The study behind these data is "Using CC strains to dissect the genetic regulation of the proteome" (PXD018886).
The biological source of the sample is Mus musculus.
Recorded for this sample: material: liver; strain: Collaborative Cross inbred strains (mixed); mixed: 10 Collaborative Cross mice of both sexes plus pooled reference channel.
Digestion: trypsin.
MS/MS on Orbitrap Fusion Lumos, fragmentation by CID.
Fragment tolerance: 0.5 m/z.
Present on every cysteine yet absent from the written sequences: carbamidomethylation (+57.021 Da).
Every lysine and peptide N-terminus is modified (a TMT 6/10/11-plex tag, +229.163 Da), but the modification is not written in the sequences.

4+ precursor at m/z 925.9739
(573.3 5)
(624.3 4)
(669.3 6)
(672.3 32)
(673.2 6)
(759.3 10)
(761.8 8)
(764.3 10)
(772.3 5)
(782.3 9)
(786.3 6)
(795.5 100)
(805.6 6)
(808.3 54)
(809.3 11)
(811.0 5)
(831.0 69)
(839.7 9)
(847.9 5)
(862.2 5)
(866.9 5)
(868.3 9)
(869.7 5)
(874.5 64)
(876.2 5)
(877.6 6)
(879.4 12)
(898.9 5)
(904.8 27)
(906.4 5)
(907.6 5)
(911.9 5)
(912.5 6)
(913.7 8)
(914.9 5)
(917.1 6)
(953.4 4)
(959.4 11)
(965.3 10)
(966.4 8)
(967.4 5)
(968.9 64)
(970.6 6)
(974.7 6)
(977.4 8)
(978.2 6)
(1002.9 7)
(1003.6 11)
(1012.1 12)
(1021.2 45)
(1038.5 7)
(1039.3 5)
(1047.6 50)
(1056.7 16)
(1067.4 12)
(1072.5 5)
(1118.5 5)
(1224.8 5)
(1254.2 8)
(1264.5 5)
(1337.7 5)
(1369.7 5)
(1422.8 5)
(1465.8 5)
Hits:
#1 DEVVSPLPSALQGSSGSLSAPPAASVTSAPSTSSSSR | 90%
Modified residues: only the fixed ones
Precursor error: +0.6 ppm
Intensity explained: 60%
Backbone bonds with an ion: 14 of 36
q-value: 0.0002
Organism: Mus musculus
Peak assignments: 573.3 is b3; 624.3 is y6; 672.3 is b4; 673.2 is b4 13C; 759.3 is b5; 761.8 is b13(2+); 795.5 is y17(2+); 808.3 is y8; 809.3 is y8 13C; 831.0 is y18(2+); 874.5 is y19(2+); 879.4 is y9; 1002.9 is y22(2+); 1012.1 is b19-H2O(2+); 1021.2 is b19(2+); 1047.6 is b20-H2O(2+); 1056.7 is b20(2+); 1067.4 is y11; 1118.5 is y25(2+); 1337.7 is b11; 1465.8 is b12